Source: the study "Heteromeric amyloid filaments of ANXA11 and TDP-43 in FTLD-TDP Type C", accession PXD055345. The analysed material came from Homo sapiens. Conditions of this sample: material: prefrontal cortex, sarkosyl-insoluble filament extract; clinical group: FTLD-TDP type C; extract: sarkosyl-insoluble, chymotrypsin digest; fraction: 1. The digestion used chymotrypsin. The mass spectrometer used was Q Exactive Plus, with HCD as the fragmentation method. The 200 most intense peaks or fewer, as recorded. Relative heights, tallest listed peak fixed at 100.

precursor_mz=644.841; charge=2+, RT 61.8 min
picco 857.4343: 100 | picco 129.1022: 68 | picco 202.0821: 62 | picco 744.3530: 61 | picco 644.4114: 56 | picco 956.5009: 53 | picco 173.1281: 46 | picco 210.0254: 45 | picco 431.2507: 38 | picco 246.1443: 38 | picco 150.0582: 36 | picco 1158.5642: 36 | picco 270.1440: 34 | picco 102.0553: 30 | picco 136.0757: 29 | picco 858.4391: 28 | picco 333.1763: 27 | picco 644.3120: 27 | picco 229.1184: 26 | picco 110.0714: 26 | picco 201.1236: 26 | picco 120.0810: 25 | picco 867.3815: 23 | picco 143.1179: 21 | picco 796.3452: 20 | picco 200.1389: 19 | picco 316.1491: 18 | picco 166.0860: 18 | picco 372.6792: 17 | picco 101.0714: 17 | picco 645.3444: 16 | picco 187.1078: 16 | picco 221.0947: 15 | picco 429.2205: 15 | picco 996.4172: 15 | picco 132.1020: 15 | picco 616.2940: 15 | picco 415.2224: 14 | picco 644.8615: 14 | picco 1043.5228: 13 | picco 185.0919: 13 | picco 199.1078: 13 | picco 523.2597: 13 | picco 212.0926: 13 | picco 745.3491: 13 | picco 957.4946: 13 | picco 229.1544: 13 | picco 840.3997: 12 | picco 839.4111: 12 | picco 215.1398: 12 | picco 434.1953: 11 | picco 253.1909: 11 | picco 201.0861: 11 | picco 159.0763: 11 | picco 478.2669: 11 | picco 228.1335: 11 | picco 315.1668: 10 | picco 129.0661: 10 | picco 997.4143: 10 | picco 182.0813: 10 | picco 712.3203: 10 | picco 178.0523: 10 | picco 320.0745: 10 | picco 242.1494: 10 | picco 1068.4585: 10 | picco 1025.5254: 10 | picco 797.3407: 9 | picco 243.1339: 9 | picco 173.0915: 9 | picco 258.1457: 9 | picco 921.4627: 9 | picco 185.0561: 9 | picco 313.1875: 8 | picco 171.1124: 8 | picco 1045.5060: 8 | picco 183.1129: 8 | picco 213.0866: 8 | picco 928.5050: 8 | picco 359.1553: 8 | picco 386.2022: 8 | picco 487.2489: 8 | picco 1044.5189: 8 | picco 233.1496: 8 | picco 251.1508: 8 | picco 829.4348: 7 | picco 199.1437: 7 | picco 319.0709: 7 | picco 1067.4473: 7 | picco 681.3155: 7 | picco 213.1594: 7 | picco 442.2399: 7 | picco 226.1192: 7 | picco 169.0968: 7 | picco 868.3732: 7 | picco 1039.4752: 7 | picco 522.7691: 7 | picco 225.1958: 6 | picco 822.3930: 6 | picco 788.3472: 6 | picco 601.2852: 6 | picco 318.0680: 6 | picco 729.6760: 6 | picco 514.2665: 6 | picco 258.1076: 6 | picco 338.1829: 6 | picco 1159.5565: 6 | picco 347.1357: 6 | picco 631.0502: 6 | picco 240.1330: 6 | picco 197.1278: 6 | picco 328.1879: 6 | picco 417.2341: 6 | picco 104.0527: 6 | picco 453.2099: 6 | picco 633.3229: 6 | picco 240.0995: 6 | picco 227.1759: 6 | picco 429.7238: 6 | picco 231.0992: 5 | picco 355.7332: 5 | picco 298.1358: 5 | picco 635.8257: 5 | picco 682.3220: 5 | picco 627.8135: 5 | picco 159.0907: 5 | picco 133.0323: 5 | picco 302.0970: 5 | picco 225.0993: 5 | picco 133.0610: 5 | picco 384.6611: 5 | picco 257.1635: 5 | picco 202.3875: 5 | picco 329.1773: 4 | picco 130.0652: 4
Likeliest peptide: KQETEQLVSNL
Conf.: 0.99
Other candidates: none
Mods: none | Elemental formula: C54H93N15O21 | Cleavages seen: 9 of 10 | From protein: Unconventional myosin-Va (MYO5A, Q9Y4I1) | Protein's organism: Homo sapiens | Order not fixed by the main ion series: K1-Q2
Marked peaks:
857.4343 → b7
744.3530 → b6
956.5009 → b8
246.1443 → y2
102.0553 → imm(E)
858.4391 → b7 iso1
333.1763 → y3
229.1184 → y2-NH3
316.1491 → y3-NH3
372.6792 → b6^2+
101.0714 → imm(Q)
429.2205 → b7^2+
132.1020 → y1
616.2940 → b5
415.2224 → y4-NH3
840.3997 → b7-NH3
228.1335 → y2-H2O
315.1668 → y3-H2O
1025.5254 → b9-H2O
928.5050 → a8
359.1553 → int. QET
386.2022 → b3
487.2489 → b4
829.4348 → a7
240.1330 → b2-NH3
429.7238 → b7^2+ iso1
257.1635 → b2